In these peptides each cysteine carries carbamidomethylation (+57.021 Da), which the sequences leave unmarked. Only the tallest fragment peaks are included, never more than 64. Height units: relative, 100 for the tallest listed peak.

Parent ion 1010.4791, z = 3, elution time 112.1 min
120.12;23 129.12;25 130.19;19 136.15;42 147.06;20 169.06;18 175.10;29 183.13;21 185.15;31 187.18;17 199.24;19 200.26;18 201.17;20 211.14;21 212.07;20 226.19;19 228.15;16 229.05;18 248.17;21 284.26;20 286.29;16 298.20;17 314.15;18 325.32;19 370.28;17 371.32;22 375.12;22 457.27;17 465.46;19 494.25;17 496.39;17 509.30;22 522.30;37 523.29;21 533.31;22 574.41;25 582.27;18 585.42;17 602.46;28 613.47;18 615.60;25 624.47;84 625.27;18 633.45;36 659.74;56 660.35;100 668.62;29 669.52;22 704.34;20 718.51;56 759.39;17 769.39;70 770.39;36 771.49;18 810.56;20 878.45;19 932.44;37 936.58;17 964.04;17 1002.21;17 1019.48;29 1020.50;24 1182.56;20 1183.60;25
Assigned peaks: y6 at 769.39; b13-H2O 2+ at 659.74; b14 2+ at 718.51; immonium Y at 136.15; y7 at 932.44; y6 M+1 at 770.39; b12 2+ at 633.45; y8 at 1019.48; y1-H2O at 129.12; immonium F at 120.12; b3 at 375.12; y4 at 509.30; y2 at 248.17; y1 at 147.06; b16 2+ at 810.56; y9 at 1182.56
Hits: {"YPNGQMGSETVTAVIAEVYSYPYNFTK": "90%"}
PTMs: none
Elemental formula: C138H201N31O44S
Theoretical neutral mass: 3028.4164 Da
Intensity explained: 32%
Bond coverage: 11 of 26
Protein: Virion structural protein (SPN3US_0143, G5DEN6)
Residues the ladder does not order: Y1-N3, G4-T12, A13-V14, I15-A16, E17-V18, P22-Y23, N24-F25

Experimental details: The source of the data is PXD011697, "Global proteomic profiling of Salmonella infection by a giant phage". Organism(s): Salmonella phage SPN3US. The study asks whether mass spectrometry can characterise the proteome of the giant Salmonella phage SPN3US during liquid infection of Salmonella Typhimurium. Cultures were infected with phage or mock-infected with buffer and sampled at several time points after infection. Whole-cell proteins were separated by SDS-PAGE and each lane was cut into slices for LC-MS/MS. Recorded for this sample: material: cells; medium: M9CA medium with glucose. Digestion enzyme: trypsin. Acquired on Orbitrap Fusion Lumos. Fragment m/z values are accurate only to about 0.5.